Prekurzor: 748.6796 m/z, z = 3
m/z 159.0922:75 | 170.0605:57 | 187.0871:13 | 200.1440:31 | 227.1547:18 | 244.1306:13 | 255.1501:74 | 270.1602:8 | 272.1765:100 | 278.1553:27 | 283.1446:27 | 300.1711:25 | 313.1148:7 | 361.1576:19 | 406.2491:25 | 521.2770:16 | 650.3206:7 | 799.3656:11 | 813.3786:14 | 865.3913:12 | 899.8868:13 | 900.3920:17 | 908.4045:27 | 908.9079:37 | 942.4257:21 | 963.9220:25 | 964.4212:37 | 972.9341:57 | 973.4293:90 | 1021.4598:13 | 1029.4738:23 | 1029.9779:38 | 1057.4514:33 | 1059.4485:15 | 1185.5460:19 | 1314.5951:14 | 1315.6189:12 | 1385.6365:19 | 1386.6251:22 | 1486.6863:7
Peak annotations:
y(2)+ +MK 278.1553
y(3)+ +K 406.2491
y(4)+ +D 521.2770
y(5)+ +E 650.3206
y(6)+ +Y 813.3786
y(7)+ +E 942.4257
y(8)+ +D 1057.4514
y(9)+ +K 1185.5460
y(10)+ +E 1314.5951
y(11)+ +A 1385.6365
y(12)+ +T 1486.6863
y(15)++ +SNQ 908.4045
y(16)++ +E 972.9341
y(17)++ +L 1029.4738
b(2)+ +WL 300.1711
y(13)-NH3++ 799.3656
y(15)-NH3++ 899.8868
y(16)-H2O++ 963.9220
y(16)-NH3++ 964.4212
a(2)+ 272.1765
internal KD 244.1306
immonium W 159.0922
y(15)-NH3++ iso1 900.3920
y(15)++ iso1 908.9079
y(16)++ iso1 973.4293
y(17)++ iso1 1029.9779
Peptide matches:
1. WLESNQTAEKDEYEDKMK 99%
Calculated monoisotopic mass: 2243.0052 Da
Precursor mass error: +5.2 ppm
Bonds covered: 14 of 17
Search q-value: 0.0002
Protein match: Heat shock cognate 70 kDa protein 1 (hspB, P36415)
Location: 578-595
Protein's organism: Dictyostelium discoideum
Residues the ladder does not order: S4-Q6, M17-K18

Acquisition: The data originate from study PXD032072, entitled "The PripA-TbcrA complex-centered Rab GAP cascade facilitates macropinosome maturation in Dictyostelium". The specimen is from Dictyostelium discoideum. The protease used was trypsin. Tandem mass spectra were obtained on Q Exactive by means of HCD fragmentation.